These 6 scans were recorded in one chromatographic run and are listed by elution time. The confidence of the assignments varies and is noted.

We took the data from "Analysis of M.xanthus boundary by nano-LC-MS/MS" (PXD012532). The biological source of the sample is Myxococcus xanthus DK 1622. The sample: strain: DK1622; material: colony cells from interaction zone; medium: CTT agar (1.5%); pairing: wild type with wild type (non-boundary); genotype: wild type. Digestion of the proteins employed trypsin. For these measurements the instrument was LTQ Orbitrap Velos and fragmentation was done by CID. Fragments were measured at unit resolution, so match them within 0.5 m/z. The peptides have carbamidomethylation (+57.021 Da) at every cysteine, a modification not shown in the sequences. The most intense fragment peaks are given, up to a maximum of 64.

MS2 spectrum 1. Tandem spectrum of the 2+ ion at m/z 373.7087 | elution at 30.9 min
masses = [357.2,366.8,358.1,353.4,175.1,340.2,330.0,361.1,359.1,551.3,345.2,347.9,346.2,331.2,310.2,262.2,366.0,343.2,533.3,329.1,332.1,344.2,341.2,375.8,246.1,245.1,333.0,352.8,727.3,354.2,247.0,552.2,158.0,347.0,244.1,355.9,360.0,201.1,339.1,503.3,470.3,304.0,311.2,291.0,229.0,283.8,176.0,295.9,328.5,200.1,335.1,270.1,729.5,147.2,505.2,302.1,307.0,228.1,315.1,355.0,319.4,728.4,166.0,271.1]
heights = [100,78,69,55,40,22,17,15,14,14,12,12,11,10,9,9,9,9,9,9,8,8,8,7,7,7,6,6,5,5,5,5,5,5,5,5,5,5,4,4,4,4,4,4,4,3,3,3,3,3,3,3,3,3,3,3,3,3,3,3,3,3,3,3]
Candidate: unidentified

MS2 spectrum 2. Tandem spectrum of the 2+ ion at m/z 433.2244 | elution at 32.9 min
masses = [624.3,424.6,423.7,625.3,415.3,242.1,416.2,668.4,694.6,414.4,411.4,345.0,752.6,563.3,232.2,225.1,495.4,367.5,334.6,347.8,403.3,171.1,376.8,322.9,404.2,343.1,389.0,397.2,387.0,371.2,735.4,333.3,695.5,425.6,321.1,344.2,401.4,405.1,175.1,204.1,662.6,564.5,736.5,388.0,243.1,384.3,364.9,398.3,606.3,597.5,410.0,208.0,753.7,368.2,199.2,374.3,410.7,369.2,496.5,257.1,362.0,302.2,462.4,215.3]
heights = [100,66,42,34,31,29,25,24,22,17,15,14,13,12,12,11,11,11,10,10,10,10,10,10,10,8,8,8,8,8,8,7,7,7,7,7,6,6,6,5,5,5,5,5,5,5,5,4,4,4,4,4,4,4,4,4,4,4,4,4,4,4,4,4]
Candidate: IQEQYGK
ID confidence: 35%
Lower-ranked matches: LQEQYGK (35%)
Leucine and isoleucine cannot be told apart here.
Identified fragments for the leading candidate: 225.1: b2-NH3; 242.1: b2; 367.5: y3; 371.2: b3; 376.8: y6++; 424.6: prec-H2O++; 495.4: y4; 496.5: y4 M+1; 624.3: y5; 625.3: y5 M+1; 662.6: b5; 752.6: y6; 753.7: y6 M+1

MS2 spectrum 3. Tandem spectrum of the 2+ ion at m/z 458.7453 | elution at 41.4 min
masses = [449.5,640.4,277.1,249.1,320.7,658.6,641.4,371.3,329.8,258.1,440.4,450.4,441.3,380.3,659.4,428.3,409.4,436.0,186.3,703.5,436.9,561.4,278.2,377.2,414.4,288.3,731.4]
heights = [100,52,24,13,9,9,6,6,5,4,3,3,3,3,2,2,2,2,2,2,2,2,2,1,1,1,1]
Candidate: unidentified

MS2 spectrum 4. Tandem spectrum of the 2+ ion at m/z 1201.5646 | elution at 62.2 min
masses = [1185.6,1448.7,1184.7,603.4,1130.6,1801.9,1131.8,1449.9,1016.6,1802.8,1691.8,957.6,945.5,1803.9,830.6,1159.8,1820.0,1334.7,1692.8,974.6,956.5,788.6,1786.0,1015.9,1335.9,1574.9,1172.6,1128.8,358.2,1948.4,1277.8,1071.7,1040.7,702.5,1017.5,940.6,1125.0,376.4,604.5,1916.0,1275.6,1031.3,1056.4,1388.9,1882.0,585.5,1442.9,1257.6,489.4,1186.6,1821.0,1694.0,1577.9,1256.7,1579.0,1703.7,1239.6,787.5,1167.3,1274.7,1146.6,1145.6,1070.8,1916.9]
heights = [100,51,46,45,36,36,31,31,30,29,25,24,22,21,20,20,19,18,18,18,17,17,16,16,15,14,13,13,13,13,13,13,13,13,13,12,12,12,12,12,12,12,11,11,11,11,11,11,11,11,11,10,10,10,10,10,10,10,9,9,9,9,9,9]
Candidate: no peptide assigned

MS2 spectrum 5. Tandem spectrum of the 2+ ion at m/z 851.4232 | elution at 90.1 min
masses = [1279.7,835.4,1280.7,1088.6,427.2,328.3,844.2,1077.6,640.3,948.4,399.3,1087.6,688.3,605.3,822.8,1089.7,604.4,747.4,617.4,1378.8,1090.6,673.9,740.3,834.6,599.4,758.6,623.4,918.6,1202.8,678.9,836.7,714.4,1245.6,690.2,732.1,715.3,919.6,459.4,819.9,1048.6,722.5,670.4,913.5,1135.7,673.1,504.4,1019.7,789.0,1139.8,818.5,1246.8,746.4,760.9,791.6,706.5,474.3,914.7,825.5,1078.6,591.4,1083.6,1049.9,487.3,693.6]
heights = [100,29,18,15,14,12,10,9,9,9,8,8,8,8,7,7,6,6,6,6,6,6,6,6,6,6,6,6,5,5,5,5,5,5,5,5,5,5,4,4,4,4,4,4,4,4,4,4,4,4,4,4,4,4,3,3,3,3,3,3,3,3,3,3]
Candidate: none found

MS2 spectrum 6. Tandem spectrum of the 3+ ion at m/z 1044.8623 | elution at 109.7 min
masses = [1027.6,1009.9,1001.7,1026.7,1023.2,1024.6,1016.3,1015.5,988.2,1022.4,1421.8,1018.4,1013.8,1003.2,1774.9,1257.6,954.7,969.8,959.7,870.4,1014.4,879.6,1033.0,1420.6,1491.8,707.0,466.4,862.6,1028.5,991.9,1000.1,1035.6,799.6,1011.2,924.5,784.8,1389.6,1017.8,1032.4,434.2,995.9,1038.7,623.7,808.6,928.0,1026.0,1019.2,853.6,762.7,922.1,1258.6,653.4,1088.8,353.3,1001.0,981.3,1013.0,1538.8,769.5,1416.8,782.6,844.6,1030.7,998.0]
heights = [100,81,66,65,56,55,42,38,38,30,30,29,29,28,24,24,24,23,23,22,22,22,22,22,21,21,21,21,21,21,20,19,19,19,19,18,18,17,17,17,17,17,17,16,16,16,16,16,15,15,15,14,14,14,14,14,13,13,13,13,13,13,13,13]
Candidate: no reliable match